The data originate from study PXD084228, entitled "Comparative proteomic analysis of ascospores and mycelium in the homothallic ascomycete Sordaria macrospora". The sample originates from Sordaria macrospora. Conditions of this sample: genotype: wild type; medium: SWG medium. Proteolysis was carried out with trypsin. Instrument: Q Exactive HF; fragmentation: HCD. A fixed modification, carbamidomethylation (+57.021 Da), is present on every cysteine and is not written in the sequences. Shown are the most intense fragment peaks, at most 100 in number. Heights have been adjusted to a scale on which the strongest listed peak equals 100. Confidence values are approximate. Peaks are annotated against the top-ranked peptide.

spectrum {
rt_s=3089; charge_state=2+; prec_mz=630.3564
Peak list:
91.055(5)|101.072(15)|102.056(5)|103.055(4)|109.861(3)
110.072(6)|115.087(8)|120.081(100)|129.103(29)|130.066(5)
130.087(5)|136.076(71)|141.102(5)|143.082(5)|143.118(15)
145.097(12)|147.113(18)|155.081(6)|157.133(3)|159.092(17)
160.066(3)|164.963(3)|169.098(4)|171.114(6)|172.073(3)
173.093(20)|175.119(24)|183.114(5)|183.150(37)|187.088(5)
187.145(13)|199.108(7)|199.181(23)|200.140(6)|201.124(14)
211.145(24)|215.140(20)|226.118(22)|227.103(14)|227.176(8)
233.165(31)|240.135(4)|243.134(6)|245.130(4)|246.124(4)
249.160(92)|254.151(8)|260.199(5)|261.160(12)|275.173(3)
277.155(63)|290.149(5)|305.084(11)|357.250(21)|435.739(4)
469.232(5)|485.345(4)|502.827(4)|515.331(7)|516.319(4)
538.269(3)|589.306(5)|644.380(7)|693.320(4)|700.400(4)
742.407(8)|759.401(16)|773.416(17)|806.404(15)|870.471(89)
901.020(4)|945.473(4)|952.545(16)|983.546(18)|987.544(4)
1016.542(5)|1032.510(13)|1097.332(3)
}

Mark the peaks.
249.160 → a2
870.471 → y7
136.076 → immonium Y
277.155 → b2
175.119 → y1
983.546 → y8
773.416 → y6
101.072 → immonium Q
515.331 → y4
644.380 → y5
469.232 → internal LPEE
102.056 → immonium E
435.739 → y7^2

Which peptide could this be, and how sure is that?
YLLPEELVQR
Estimated probability: 0.99

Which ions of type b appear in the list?
b2.

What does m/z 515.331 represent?
Ion y4 is the peak at m/z 515.331: the last 4 residues (LVQR), charge 1+.

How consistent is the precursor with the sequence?
Using the theoretical m/z of 630.3533, one obtains an error of +4.8 ppm.